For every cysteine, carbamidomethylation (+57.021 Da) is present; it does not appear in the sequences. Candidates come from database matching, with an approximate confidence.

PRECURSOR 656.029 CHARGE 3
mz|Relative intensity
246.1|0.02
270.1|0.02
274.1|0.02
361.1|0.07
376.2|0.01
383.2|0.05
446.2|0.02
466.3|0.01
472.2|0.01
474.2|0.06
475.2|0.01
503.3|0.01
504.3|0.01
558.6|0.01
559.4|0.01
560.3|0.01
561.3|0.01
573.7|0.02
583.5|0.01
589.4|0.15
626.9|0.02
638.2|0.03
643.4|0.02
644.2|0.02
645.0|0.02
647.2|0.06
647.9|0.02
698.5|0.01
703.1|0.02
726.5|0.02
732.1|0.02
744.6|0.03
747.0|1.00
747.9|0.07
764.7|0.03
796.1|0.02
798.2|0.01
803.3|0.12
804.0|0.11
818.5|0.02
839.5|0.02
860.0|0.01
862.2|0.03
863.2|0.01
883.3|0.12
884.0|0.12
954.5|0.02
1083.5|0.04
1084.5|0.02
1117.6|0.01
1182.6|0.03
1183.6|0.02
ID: SLCIPFK[Label:2H(4)]PLCELQPGAK[Label:2H(4)] (0.90)
Calculated monoisotopic mass: 1965.0667 Da
Explained intensity: 59%
Backbone bonds with an ion: 4 of 16
Protein match: Bifunctional glutamate/proline--tRNA ligase (EPRS1, P07814)
Location: 1478-1494
Measured neutral mass: 1965.065 Da
Interpreted peaks:
y13²⁺	747.0
y15³⁺	589.4
y14²⁺	803.3
y15²⁺	883.3
b3	361.1
b4	474.2
b12²⁺	732.1
b4+i	475.2

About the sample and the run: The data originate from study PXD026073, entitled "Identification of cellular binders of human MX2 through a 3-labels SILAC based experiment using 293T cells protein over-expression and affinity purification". The analysed material came from Homo sapiens. SILAC-labelled 293T cells transfected with tagged constructs; streptavidin affinity purification; pooled samples on SDS-PAGE, in-gel trypsin digestion; nanoLC C18 reversed phase, Orbitrap Velos Pro, data-dependent Top20 CID. The sample: strain: 293T; material: cell lysate; extract: streptavidin affinity purification. Digestion protease: trypsin. The instrument in this experiment was LTQ Orbitrap Velos. Low-resolution MS/MS; allow 0.5 m/z on fragment masses.